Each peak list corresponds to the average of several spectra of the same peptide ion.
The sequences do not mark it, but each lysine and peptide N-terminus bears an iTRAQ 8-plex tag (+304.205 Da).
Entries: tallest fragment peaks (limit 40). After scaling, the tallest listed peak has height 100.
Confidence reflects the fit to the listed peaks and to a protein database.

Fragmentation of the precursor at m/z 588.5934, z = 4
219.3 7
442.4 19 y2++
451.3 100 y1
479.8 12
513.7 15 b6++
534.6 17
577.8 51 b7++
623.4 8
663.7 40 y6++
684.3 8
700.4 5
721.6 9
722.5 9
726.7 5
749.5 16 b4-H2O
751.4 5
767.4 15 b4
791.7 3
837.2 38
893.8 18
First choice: VFESMQQLSNKK, probability 0.90
PTMs: only the fixed ones
Elemental formula: C83[13C]21H175N26[15N]3O29S
Explained intensity: 64%
Bond coverage: 5 of 11

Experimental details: The biological source of the sample is Arabidopsis thaliana. These are CID spectra. Fragment m/z values are accurate only to about 0.5.